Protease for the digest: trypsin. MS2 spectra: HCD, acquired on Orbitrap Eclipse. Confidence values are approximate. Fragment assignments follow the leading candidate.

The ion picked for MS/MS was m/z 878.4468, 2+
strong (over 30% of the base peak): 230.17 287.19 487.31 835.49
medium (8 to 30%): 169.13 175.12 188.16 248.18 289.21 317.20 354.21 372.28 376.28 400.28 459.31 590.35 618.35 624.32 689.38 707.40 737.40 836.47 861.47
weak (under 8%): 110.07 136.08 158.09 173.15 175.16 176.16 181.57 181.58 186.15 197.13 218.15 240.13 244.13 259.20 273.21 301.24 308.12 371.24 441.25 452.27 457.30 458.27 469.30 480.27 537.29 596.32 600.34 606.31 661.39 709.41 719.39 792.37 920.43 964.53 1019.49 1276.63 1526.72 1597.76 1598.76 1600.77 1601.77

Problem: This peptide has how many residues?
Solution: It has 14 residues.

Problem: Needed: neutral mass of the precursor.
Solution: 1754.879 Da, obtained as 2 × (m/z − 1.00728).

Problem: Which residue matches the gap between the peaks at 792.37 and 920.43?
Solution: Between the peaks lies a gap of 128.06, matching glutamine (Q), for which the residue mass is 128.06.

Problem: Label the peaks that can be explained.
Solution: 175.12: y1 +R, 371.24: y3 +PV, 458.27: y4 +S, 792.37: y7 +SSC(+57.02), 920.43: y8 +Q, 1019.49: y9 +V, 1276.63: y12 +GSL, 317.20: b1 +(+229.16)-S, 480.27: b2 +Y, 537.29: b3 +G, 624.32: b4 +S, 737.40: b5 +L, 836.47: b6 +V, 964.53: b7 +Q, 158.09: y1-NH3, 354.21: y3-NH3, 441.25: y4-NH3, 606.31: b4-H2O, 719.39: b5-H2O, 289.21: a1, 452.27: a2, 596.32: a4, 709.41: a5, 308.12: int YGS, 136.08: imm Y, 230.17: whole tag

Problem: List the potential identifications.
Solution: (+229.16)-SYGSLVQSSC(+57.02)SPVR (very strong, 99%)

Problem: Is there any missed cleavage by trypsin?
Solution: Zero.

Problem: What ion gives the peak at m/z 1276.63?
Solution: mz=1276.63; ion=y12; description=the last 12 residues (GSLVQSSCSPVR), charge 1+

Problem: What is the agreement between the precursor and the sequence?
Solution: Calculated m/z: 878.4485; error: -1.9 ppm.